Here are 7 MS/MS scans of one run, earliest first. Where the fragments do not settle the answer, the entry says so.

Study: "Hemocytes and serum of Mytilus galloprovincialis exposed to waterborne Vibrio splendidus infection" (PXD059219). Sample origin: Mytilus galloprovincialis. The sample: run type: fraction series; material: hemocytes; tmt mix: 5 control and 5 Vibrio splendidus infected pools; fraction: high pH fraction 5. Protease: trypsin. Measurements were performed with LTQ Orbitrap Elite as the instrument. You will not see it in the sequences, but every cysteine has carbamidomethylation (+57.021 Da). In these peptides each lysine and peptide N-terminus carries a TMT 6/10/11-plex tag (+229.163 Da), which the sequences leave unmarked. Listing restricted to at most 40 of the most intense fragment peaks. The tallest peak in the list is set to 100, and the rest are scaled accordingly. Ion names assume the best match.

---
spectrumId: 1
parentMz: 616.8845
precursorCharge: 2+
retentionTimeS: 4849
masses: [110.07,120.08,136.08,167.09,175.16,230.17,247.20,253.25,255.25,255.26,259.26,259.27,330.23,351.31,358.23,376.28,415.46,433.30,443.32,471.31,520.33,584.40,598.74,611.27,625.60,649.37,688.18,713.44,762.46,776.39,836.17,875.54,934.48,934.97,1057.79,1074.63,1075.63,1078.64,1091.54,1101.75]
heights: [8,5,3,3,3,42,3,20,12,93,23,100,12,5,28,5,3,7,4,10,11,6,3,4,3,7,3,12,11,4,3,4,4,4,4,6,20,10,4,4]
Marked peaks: 376.28 (y1), 433.30 (y2), 520.33 (y3), 649.37 (y4), 762.46 (y5), 875.54 (y6), 358.23 (b1), 471.31 (b2), 584.40 (b3), 713.44 (b4), 330.23 (a1), 443.32 (a2), 230.17 (intact tag)
Peptide call: QILESGK
Confidence in the match: uncertain, 50%
Could also be: QLLESGK (uncertain, 50%)
Mass alone cannot separate the I and L versions.

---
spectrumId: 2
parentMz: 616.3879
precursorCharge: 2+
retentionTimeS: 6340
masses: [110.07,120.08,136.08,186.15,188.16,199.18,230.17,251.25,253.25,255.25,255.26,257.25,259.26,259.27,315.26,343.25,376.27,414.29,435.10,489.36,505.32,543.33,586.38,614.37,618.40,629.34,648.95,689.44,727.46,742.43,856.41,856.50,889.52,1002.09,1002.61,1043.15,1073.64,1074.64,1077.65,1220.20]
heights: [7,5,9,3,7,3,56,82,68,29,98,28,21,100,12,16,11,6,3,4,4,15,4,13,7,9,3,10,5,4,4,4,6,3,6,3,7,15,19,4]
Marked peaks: 376.27 (y1), 505.32 (y2), 618.40 (y3), 689.44 (y4), 889.52 (y6), 343.25 (b1), 414.29 (b2), 543.33 (b3), 614.37 (b4), 727.46 (b5), 856.50 (b6), 315.26 (a1), 586.38 (a4), 230.17 (intact tag)
Peptide call: LAEALEK
Confidence in the match: secure, 99%
Could also be: nothing close
PTMs: only the fixed ones
Molecular formula: C50[13C]8H100N10[15N]2O16
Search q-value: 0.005
Stretches of unproven order: none

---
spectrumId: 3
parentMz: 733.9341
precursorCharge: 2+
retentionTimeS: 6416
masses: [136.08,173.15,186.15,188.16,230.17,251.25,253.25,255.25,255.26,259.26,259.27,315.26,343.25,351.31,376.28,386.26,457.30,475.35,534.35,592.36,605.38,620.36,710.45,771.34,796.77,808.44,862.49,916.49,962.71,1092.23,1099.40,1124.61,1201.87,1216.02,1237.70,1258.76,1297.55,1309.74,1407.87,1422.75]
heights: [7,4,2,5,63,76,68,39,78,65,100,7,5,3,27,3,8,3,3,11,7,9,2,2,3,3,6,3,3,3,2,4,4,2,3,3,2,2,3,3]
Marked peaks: 376.28 (y1), 534.35 (y3), 605.38 (y4), 1124.61 (y8), 343.25 (b1), 457.30 (b2), 620.36 (b3), 862.49 (b5), 916.49 (b6-NH3), 315.26 (a1), 592.36 (a3), 136.08 (imm Y), 230.17 (intact tag)
Peptide call: INYIEASAK
Confidence in the match: probable, 90%
Could also be: nothing close
PTMs: only the fixed ones
Molecular formula: C61[13C]8H113N13[15N]2O19
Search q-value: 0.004
Taxon: Mytilus galloprovincialis
Stretches of unproven order: I4-E5, S7-A8

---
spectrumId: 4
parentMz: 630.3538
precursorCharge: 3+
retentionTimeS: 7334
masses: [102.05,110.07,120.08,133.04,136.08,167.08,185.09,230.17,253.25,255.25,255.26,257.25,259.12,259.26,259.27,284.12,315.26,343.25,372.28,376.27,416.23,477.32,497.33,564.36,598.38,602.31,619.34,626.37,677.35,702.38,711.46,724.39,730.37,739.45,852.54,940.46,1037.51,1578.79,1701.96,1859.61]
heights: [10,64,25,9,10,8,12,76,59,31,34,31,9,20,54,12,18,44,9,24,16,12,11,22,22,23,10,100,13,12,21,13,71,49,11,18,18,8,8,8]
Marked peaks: 376.27 (y1), 477.32 (y2), 564.36 (y3), 724.39 (y4), 940.46 (y6), 1037.51 (y7), 343.25 (b1), 497.33 (b3), 626.37 (b4), 739.45 (b5), 852.54 (b6), 315.26 (a1), 598.38 (a4), 711.46 (a5), 284.12 (PGE internal), 102.05 (imm E), 133.04 (imm C(cam)), 230.17 (intact tag)
Peptide call: LPGEIIPSECSTK
Confidence in the match: secure, 99%
Could also be: nothing close
PTMs: only the fixed ones
Molecular formula: C77[13C]8H143N17[15N]2O26S
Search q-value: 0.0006
Taxon: Mytilus galloprovincialis
Stretches of unproven order: P2-G3, S8-E9

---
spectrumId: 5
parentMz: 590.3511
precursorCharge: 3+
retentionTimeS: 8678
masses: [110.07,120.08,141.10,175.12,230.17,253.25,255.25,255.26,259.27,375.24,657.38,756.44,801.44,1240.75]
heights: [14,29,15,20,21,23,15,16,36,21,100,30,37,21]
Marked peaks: 175.12 (y1), 375.24 (y3), 801.44 (y7), 657.38 (b5), 756.44 (b6), 230.17 (intact tag)
Peptide call: VAAADVVIPTIDTVR
Confidence in the match: probable, 90%
Could also be: nothing close
PTMs: only the fixed ones
Molecular formula: C76[13C]4H138N19[15N]O24
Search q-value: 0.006
Taxon: Mytilus galloprovincialis
Stretches of unproven order: V1-D5, V7-I8, P9-D12, T13-V14

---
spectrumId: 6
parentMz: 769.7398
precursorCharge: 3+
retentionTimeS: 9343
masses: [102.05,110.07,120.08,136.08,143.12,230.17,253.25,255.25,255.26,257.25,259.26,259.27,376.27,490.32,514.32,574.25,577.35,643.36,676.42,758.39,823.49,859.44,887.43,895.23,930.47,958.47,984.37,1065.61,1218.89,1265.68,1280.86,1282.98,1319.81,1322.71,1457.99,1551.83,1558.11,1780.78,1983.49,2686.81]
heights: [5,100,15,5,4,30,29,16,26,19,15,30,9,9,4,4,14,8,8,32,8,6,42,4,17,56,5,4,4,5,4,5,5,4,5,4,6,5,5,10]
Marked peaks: 376.27 (y1), 490.32 (y2), 577.35 (y3), 676.42 (y4), 823.49 (y5), 1065.61 (y7), 514.32 (b3), 643.36 (b4), 758.39 (b5), 887.43 (b6), 958.47 (b7), 859.44 (a6), 930.47 (a7), 102.05 (imm E), 110.07 (imm H), 120.08 (imm F), 230.17 (intact tag)
Peptide call: GLNEDEAHFLEFVSNK
Confidence in the match: secure, 99%
Could also be: nothing close
PTMs: only the fixed ones
Molecular formula: C98[13C]8H161N23[15N]2O32
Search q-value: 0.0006
Stretches of unproven order: G1-N3, H8-F9, L10-E11

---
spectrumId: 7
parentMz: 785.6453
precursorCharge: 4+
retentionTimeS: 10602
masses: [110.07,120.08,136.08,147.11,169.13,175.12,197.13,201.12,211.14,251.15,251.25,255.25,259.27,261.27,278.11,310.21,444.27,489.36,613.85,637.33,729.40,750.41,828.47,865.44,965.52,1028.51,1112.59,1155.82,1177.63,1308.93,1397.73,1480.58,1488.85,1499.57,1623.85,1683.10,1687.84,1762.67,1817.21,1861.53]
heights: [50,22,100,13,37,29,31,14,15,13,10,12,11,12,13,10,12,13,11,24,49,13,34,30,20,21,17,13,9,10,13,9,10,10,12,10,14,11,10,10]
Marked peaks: 175.12 (y1), 637.33 (y5), 750.41 (y6), 865.44 (y7), 1028.51 (y8), 444.27 (b2), 729.40 (b5), 828.47 (b6), 965.52 (b7), 1112.59 (b8), 251.15 (LH internal), 110.07 (imm H), 120.08 (imm F), 136.08 (imm Y)
Peptide call: VDLGDVHFLHLTDGAEYYDITFVDR
Confidence in the match: probable, 90%
Could also be: nothing close
PTMs: only the fixed ones
Molecular formula: C141[13C]4H212N33[15N]O44
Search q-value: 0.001
Taxon: Mytilus galloprovincialis
Stretches of unproven order: V1-D2, L3-D5, L9-Y17, T21-D24